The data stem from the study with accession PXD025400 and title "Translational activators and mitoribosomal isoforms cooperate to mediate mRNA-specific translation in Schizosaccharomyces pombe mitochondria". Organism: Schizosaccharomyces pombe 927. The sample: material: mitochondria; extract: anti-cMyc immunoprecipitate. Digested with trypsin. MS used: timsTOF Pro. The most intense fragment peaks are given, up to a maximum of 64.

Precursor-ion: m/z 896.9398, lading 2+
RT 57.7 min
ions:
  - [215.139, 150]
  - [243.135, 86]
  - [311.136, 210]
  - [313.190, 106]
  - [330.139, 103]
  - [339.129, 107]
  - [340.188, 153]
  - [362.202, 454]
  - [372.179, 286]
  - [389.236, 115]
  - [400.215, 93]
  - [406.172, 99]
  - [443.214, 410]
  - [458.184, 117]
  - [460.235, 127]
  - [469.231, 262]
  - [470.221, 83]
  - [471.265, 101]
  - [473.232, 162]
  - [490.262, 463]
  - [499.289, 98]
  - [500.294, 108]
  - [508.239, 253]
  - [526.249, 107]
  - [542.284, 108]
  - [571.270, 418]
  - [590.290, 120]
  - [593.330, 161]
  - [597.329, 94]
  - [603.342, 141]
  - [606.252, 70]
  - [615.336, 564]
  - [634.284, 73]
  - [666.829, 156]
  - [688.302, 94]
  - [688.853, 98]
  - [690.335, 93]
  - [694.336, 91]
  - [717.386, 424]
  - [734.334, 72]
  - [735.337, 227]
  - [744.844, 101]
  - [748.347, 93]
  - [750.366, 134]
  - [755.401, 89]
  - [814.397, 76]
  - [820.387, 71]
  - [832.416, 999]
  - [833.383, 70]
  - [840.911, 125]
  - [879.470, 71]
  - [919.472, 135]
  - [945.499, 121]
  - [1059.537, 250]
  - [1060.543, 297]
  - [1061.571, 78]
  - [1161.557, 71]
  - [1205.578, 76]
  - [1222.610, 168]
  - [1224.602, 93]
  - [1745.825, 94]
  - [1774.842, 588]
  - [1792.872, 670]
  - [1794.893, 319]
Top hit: LEEAQYNIDNIQSQK
Assignment confidence: near certain
Alternative assignments: nothing close
PTMs: none
Calculated monoisotopic mass: 1791.8639 Da
Cleavages seen: 11 of 14
Species: Schizosaccharomyces pombe
Measured neutral mass: 1791.865 Da
Labelled peaks:
215.139: a(2)
243.135: b(2)
362.202: y(3)
372.179: b(3)
406.172: int QYN
443.214: b(4)
473.232: y(4)-NH3
490.262: y(4)
571.270: b(5)
603.342: y(5)
666.829: y(11)-H2O(2+)
717.386: y(6)
734.334: b(6)
814.397: y(7)-H2O
832.416: y(7)
945.499: y(8)
1059.537: y(9)
1060.543: y(9) isotope
1205.578: y(10)-NH3
1222.610: y(10)
1792.872: parent